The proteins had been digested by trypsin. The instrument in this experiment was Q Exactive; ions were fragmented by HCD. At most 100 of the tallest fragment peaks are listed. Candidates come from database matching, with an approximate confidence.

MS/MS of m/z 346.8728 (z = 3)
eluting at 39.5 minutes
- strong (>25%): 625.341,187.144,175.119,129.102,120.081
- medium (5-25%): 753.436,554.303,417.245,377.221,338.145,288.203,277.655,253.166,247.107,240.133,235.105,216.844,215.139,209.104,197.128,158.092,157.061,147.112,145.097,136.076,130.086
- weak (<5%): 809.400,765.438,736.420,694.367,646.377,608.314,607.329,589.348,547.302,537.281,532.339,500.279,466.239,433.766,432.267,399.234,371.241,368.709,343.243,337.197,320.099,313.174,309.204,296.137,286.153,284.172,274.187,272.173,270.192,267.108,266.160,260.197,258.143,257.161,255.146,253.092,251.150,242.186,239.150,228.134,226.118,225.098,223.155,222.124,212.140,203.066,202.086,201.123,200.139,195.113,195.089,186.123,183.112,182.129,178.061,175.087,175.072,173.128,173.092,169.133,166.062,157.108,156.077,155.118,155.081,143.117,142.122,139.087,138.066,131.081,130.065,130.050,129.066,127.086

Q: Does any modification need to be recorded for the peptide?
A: No, none.

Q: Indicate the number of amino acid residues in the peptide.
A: Peptide length = 9 residues.

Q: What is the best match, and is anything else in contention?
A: ATIKAHELR
Probability correct: 99%
Other possibilities: -

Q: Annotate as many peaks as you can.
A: 145.10 is a2, 155.08 is b2-H2O, 157.11 is y1-H2O, 158.09 is y1-NH3, 173.09 is b2, 175.12 is y1, 270.19 is y2-H2O, 277.66 is y4 2+, 288.20 is y2, 313.17 is y5 2+, 337.20 is int KAH, 338.15 is int AHE, 368.71 is y6-NH3 2+, 377.22 is y6 2+, 399.23 is y3-H2O, 417.25 is y3, 433.77 is y7 2+, 466.24 is int KAHE, 537.28 is y4-NH3, 554.30 is y4, 607.33 is y5-H2O, 608.31 is y5-NH3, 625.34 is y5, 753.44 is y6

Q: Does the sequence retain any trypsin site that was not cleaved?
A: The peptide has 1, after K4.

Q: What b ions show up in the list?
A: b2.

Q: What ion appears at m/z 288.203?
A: That peak, m/z 288.203, is y2: the last 2 residues (LR), charge 1+.

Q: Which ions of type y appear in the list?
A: y1, y2, y3, y4, y5, y6 and y7.